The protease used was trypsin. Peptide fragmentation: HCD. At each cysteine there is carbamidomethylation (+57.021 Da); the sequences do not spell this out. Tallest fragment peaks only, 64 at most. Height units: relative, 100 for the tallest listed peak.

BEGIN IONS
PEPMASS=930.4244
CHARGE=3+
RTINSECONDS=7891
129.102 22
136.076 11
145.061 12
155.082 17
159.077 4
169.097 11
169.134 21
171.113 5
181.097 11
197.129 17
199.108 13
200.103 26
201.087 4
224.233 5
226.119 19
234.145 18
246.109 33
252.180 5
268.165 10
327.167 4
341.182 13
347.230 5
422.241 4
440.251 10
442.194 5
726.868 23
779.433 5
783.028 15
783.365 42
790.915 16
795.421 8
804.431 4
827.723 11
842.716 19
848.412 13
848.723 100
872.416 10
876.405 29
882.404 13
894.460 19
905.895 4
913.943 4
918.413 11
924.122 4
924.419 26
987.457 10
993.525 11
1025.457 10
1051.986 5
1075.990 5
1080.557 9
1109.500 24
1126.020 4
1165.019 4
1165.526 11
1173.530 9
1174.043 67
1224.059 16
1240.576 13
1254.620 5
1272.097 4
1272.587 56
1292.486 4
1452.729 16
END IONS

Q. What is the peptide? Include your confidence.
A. SGTPTQDEM[+15.9949]MDKPTSSSVDTMSLLSK
Estimated confidence: good, 85%
Runners-up: SGTPTQDEMM[+15.9949]DKPTSSSVDTMSLLSK (speculative, 10%)
Too few site-determining ions to place the modification firmly.

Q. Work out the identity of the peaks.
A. 848.723 (y23+++), 1272.587 (y23++), 246.109 (b3), 924.419 (parent-H2O+++), 1109.500 (y20++), 726.868 (y14++), 129.102 (y1-H2O), 894.460 (y8), 234.145 (y2), 790.915 (y15++), 1224.059 (y22++), 1452.729 (y14), 1240.576 (y23-CH4SO++), 341.182 (DKP internal), 882.404 (y24+++), 145.061 (b2), 993.525 (y9), 1165.526 (y21-NH3++ isotope), 987.457 (y18++), 1080.557 (y10), 1173.530 (y21++), 347.230 (y3), 442.194 (PTQD internal), 1254.620 (y12), 1051.986 (y19++), 779.433 (y7), 1165.019 (y21-NH3++), 913.943 (y17++), 327.167 (PTQ internal)